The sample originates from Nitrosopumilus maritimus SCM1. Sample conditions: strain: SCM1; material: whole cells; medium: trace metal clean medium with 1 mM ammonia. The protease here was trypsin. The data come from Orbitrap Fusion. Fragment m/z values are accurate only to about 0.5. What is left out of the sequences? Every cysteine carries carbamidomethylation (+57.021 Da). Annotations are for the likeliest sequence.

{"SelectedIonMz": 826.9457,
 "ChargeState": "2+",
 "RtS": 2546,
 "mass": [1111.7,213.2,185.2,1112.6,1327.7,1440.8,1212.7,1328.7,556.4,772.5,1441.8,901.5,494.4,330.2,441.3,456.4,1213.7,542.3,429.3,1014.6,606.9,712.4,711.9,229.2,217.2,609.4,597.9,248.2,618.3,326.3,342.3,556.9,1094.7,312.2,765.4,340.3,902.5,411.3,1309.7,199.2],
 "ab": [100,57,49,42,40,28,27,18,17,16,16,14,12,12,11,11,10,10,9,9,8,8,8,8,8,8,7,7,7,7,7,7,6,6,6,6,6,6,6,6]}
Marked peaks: a(2)+ (185.2), b(2)+ (213.2), y(2)+ (248.2), b(3)+ (326.3), y(3)-NH3+ (330.2), b(4)+ (441.3), y(4)+ (494.4), b(5)+ (542.3), y(9)++ (556.4), y(10)-H2O++ (597.9), y(10)++ (606.9), y(5)+ (609.4), y(12)-H2O++ (711.9), y(6)+ (772.5), y(7)+ (901.5), y(7)+ isotope (902.5), y(8)+ (1014.6), y(9)-NH3+ (1094.7), y(9)+ (1111.7), y(9)+ isotope (1112.6), y(10)+ (1212.7), y(10)+ isotope (1213.7), y(11)-H2O+ (1309.7), y(11)+ (1327.7), y(11)+ isotope (1328.7), y(12)+ (1440.8), y(12)+ isotope (1441.8)
Ranked matches:
1. VLLDTPLEYDFVTK, 0.99
PTMs: none; Chemical formula: C78H121N15O24; Theoretical neutral mass: 1651.8709 Da; Precursor mass error: +3.6 ppm; Matched intensity: 85%; Bonds covered: 10 of 13